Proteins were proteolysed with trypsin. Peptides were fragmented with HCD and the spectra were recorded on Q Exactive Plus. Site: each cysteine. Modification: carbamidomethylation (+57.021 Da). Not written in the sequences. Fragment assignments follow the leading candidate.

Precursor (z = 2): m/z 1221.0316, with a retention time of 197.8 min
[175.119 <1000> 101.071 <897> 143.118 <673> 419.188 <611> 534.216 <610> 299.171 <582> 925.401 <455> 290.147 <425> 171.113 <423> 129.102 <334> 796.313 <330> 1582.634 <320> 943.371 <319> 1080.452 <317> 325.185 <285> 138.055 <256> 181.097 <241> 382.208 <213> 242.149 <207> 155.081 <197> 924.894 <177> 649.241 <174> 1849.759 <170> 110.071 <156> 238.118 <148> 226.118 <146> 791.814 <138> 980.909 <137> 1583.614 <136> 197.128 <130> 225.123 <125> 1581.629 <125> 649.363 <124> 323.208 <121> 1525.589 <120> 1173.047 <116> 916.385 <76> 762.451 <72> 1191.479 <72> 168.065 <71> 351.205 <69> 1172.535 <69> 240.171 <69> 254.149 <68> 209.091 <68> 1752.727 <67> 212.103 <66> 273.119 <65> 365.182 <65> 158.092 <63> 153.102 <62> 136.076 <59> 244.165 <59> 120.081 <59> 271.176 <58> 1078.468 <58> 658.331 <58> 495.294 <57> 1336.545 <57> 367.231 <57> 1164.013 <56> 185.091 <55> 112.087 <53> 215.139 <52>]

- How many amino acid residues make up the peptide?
  Length: 21 residues.

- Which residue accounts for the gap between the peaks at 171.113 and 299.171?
  The spacing of 128.058 matches glutamine (Q), whose residue mass is 128.059.

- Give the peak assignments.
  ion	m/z
y1	175.119
y2	290.147
y3	419.188
y4	534.216
y5	649.241
y6	796.313
y7	943.371
y8	1080.452
y10	1336.545
y13	1581.629
y16++	924.894
b2	171.113
b3	299.171
y1-NH3	158.092
y2-NH3	273.119
y9-NH3	1191.479
y16-NH3++	916.385
b2-H2O	153.102
b5-H3PO4	495.294
b7-H3PO4	649.363
b8-H3PO4	762.451
a2	143.118
a3	271.176
int(PG)	155.081
int(LQ)	242.149
int(PGIG)	325.185
int(PGIGG)	382.208
immonium Q	101.071
immonium H	110.071
immonium R-NH3	112.087
immonium F	120.081

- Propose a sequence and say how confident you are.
  GLQLT[Phospho]PGIGGMQQHFFDDEDR
How sure: 0.98

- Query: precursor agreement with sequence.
  The mass error is -1.3 ppm, as the calculated m/z is 1221.0332.

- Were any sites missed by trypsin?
  Zero missed sites.

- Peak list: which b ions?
  b2 and b3.

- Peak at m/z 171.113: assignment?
  The ion b2 gives the peak at m/z 171.113; it corresponds to the first 2 residues (GL), charge 1+.